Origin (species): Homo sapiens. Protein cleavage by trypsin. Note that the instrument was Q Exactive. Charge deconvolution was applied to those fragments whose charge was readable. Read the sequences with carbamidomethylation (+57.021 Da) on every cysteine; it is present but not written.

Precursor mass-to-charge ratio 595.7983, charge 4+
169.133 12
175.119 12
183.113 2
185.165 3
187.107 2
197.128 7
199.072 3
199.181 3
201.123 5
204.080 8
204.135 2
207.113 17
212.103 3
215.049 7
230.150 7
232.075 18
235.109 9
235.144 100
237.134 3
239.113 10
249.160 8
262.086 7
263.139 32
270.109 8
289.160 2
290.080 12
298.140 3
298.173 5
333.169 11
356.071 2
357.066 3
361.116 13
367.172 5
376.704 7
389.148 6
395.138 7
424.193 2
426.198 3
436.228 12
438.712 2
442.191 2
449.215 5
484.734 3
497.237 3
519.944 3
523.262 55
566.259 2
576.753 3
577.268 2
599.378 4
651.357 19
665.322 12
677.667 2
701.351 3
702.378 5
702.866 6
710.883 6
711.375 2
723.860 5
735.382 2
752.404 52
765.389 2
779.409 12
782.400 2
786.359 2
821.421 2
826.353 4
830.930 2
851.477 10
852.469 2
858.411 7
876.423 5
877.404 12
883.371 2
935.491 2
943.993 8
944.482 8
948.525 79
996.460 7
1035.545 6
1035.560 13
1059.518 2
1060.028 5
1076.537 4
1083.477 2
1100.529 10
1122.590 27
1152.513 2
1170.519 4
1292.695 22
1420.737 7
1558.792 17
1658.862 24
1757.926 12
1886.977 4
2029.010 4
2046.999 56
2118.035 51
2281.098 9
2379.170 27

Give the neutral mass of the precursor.
With 1.00728 as the proton mass, (m/z − 1.00728) × 4 = 2379.164 Da.

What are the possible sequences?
{"VYACEVTHQGLSSPVTKSFNR": "firm"}

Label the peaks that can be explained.
169.133 internal PV-CO | 175.119 y1 | 183.113 internal VT-H2O | 197.128 internal PV | 201.123 internal VT | 204.080 internal AC-CO | 207.113 internal YA-CO | 230.150 internal TK | 232.075 internal AC | 235.109 internal YA | 235.144 a2 | 239.113 internal TH | 262.086 internal CE-CO | 263.139 b2 | 289.160 y2 | 290.080 internal CE | 361.116 internal ACE | 367.172 internal THQ | 376.704 y6^2 | 389.148 internal CEV | 395.138 internal YAC | 424.193 internal THQG | 436.228 y3 | 519.944 y14^3 | 523.262 y4 | 651.357 y5 | 710.883 y13^2 | 735.382 y6-NH3 | 752.404 y6 | 779.409 y14^2 | 821.421 y15-NH3^2 | 851.477 y7 | 943.993 y17^2 | 948.525 y8 | 1035.560 y9 | 1059.518 y19^2 | 1060.028 y19^2 13C | 1122.590 y10 | 1292.695 y12 | 1658.862 y15 | 1757.926 y16 | 1886.977 y17 | 2046.999 y18 | 2118.035 y19 | 2281.098 y20

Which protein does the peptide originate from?
Immunoglobulin kappa constant (IGKC, P01834), residues 84 to 104; number of other genes with the same peptide: 1.